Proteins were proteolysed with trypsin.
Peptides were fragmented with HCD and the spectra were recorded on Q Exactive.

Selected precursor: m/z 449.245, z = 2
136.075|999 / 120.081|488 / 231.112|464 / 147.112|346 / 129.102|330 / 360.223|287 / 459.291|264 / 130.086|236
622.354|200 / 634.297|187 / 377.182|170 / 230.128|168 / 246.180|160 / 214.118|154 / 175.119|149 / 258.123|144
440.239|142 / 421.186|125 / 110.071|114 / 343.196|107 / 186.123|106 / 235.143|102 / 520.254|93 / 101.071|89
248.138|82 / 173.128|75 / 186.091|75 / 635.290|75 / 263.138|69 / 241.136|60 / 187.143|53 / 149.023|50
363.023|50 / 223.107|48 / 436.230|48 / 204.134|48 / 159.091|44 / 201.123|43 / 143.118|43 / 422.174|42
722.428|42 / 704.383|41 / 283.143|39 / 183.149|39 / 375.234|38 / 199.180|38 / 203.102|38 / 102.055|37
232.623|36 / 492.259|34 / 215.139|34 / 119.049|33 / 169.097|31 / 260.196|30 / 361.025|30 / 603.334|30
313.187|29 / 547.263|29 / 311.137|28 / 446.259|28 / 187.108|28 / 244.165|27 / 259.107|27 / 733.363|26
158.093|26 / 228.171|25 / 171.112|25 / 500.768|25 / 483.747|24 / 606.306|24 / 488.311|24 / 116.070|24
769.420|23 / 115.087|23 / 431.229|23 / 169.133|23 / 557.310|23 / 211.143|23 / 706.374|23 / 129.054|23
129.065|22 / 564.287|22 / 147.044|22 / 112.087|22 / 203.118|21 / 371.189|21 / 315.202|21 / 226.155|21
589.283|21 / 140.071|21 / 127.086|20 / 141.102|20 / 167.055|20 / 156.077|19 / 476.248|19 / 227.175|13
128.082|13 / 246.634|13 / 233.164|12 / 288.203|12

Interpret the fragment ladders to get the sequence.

A neutral mass of 896.475 Da follows from the precursor at m/z 449.245 with charge 2+.

y series | from C-terminus | start H2O + H+ (19.018):
y1 147.112: +128.094 = K
y2 246.180: +99.068 = V
y3 360.223: +114.043 = N
y4 459.291: +99.068 = V
y5 622.354: +163.063 = Y
y6 769.420: +147.066 = F
How far from the last y ion to MH+? 128.06 = Q

Answer: the peptide is QFYVNVK, with calculated mass 896.476 Da.

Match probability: 99%
Peak labels: 101.071 -> a1, 120.081 -> immonium F, 129.102 -> y1-H2O, 130.086 -> y1-NH3, 136.075 -> immonium Y, 147.112 -> y1, 186.123 -> internal VN-CO, 214.118 -> internal VN, 228.171 -> y2-H2O, 235.143 -> internal YV-CO, 246.180 -> y2, 248.138 -> a2, 258.123 -> b2-H2O, 259.107 -> b2-NH3, 263.138 -> internal YV, 283.143 -> internal FY-CO, 311.137 -> internal FY, 313.187 -> internal VNV, 343.196 -> y3-NH3, 360.223 -> y3, 377.182 -> internal YVN, 421.186 -> b3-H2O, 422.174 -> b3-NH3, 440.239 -> parent-H2O^2, 459.291 -> y4, 476.248 -> internal YVNV, 520.254 -> b4-H2O, 622.354 -> y5, 634.297 -> b5-H2O, 733.363 -> b6-H2O, 769.420 -> y6